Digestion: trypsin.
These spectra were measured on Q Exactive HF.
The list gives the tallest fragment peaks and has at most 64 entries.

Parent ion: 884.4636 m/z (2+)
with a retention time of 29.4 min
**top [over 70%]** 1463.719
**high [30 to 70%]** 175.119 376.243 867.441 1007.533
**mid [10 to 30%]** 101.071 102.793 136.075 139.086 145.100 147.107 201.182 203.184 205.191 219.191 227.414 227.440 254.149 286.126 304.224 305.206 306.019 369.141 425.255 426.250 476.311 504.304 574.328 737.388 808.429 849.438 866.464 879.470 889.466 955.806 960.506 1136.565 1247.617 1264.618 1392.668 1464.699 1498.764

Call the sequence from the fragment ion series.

Precursor: m/z 884.4636; charge: 2+; neutral mass: 1766.913 Da.

From the C-terminus, the y series, with water plus one proton (19.018) as its origin:
y1 175.119: +156.101 = R
y 574.328: +399.209 = unidentified residues
y 737.388: +163.060 = Y
y 808.429: +71.041 = A
y 879.470: +71.041 = A
y 1007.533: +128.063 = Q
y 1136.565: +129.032 = E
y 1264.618: +128.053 = Q
y 1392.668: +128.050 = Q
End of the y ladder to MH+: 375.25 = A with the terminal +304.21

The b ions, taken from the N-terminus, build up from a proton (1.007):
b1 376.243: +375.236 = A with the terminal +304.21
b2 504.304: +128.061 = Q
b 889.466: +385.162 = unidentified residues
b 960.506: +71.040 = A

That gives (itraq8)-AQQEQAAY[399.209]R; these steps do not settle the rest.

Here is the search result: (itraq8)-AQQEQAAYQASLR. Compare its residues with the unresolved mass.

- QASL: calculated 399.212, observed 399.209
Peptide mass: 1766.922 Da (calculated).

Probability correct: 0.99
Peak labels:
101.071 → immonium Q
136.075 → immonium Y
175.119 → y1
376.243 → b1
476.311 → a2
504.304 → b2
574.328 → y5
737.388 → y6
808.429 → y7
879.470 → y8
889.466 → b5
960.506 → b6
1007.533 → y9
1136.565 → y10
1247.617 → y11-NH3
1264.618 → y11
1392.668 → y12
1463.719 → b11-NH3